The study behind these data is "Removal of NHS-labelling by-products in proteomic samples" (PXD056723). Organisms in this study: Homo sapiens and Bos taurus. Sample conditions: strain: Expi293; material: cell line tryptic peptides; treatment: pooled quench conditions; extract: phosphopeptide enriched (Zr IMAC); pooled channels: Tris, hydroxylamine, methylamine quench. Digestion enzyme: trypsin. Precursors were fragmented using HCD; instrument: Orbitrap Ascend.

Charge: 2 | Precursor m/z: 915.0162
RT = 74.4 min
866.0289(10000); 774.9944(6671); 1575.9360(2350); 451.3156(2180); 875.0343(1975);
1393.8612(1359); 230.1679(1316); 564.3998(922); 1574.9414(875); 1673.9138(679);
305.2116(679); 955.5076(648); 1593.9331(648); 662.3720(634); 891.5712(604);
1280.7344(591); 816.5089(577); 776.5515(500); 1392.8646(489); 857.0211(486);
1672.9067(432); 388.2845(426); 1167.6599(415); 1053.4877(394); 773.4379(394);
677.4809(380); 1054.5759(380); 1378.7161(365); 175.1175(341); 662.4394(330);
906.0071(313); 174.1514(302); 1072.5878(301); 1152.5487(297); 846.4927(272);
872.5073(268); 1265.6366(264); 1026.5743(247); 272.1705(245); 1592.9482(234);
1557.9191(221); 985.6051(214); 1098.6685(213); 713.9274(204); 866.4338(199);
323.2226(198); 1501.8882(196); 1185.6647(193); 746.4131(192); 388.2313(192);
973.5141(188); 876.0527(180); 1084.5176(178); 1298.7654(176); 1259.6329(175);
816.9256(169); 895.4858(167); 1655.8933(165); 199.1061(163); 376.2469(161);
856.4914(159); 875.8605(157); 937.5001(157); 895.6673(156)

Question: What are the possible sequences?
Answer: (ac)-GT(ph)PQK(tmtpro)DVIIK(tmtpro)
P(correct): 99%
Lower-ranked matches: none in contention

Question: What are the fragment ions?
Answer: whole tag (305.2116), y1 (451.3156), y2 (564.3998), y6++ (662.4394), y3 (677.4809), internal-PQK(tmtpro)D (773.4379), y8++ (774.9944), y4 (776.5515), y9-H3PO4++ (816.5089), y9-H2O++ (856.4914), precursor-H3PO4++ (866.0289), internal-PQK(tmtpro)DV (872.5073), y5 (891.5712), precursor-H2O++ (906.0071), b6-H3PO4 (955.5076), b6 (1053.4877), b7-H3PO4 (1054.5759), b7 (1152.5487), b8-H3PO4 (1167.6599), b8 (1265.6366), b9-H3PO4 (1280.7344), b9 (1378.7161)